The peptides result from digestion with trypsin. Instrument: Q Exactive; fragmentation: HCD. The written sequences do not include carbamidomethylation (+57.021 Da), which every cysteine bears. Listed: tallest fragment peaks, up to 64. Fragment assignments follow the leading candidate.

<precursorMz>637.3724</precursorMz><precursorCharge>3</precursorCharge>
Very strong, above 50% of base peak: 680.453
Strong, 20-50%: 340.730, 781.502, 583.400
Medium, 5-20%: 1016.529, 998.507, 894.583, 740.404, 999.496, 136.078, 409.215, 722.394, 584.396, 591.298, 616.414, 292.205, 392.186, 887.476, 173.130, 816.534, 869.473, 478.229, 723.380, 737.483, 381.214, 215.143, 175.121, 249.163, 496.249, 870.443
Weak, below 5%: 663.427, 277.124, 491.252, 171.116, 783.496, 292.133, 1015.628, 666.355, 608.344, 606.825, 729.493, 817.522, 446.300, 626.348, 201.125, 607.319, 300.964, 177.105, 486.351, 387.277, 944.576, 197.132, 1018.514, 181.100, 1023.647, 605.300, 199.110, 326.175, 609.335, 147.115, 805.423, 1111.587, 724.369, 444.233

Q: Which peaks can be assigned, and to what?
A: 175.121 y1 +R, 387.277 y3 +VL, 486.351 y4 +V, 583.400 y5 +P, 292.205 y5^2, 680.453 y6 +P, 340.730 y6^2, 781.502 y7 +T, 894.583 y8 +I, 1023.647 y9 +E, 626.348 b6, 740.404 b8 +GG, 887.476 b9 +F, 1016.529 b10 +E, 663.427 y6-NH3, 409.215 b4-NH3, 496.249 b5-NH3, 608.344 b6-H2O, 609.335 b6-NH3, 666.355 b7-NH3, 722.394 b8-H2O, 723.380 b8-NH3, 869.473 b9-H2O, 870.443 b9-NH3, 998.507 b10-H2O, 999.496 b10-NH3, 1111.587 b11-H2O, 171.116 LG internal, 173.130 TV-CO internal, 181.100 PT-H2O internal, 197.132 PV internal, 199.110 PT internal, 201.125 TV internal, 215.143 IT internal, 277.124 FE internal, 491.252 FEIT internal

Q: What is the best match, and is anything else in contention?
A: QPTVSLGGFEITPPVVLR (confidence 99%)